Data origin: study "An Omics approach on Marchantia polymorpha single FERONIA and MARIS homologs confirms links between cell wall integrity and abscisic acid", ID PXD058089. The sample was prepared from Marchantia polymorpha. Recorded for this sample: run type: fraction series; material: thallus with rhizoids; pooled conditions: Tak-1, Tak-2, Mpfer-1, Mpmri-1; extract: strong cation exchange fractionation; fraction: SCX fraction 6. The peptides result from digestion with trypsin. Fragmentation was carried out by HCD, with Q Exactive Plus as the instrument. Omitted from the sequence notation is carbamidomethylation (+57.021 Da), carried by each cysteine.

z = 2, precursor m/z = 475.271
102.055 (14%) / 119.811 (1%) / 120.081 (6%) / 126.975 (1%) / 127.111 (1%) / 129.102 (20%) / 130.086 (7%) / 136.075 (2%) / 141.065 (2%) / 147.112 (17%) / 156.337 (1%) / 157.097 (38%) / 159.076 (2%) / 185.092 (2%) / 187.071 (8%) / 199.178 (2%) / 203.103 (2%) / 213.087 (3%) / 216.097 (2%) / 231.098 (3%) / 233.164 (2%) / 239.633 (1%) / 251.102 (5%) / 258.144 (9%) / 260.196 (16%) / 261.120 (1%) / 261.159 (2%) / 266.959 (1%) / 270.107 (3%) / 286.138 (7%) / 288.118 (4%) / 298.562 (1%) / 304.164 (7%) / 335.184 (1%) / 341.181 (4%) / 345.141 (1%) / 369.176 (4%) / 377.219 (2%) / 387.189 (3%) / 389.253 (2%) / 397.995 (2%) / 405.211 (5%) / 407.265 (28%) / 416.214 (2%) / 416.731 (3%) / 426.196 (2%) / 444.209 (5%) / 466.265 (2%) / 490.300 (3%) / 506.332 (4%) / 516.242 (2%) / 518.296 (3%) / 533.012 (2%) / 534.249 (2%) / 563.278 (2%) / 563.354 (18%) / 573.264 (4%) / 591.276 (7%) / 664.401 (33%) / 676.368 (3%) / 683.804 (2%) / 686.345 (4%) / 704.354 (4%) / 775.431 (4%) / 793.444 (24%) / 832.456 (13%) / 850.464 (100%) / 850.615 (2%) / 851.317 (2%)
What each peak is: y1 at 147.112, y2 at 260.196, y3 at 407.265, y4 at 506.332, y5 at 563.354, y6 at 664.401, y7 at 793.444, y8 at 850.464, b2 at 157.097, b3 at 286.138, b4 at 387.189, b5 at 444.209, y1-NH3 at 130.086, y3-H2O at 389.253, y7-H2O at 775.431, y8-H2O at 832.456, y8-H2O^2 at 416.731, b4-H2O at 369.176, b5-H2O at 426.196, a2 at 129.102, a3 at 258.144, a5 at 416.214, prec-H2O^2 at 466.265, int(TG-H2O) at 141.065, int(TG) at 159.076, int(GE) at 187.071, int(ET-CO) at 203.103, int(ET-H2O) at 213.087, int(ET) at 231.098, int(FI-CO) at 233.164, int(FI) at 261.159, int(GET-H2O) at 270.107, int(GET) at 288.118, int(GVF) at 304.164, int(GETG) at 345.141, int(TGVF) at 405.211, immonium E at 102.055, immonium F at 120.081
Proposed sequence: VGETGVFIK (99%)
Formula: C44H72N10O13
Share of listed intensity explained: 85%
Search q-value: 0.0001
Measured neutral mass: 948.527 Da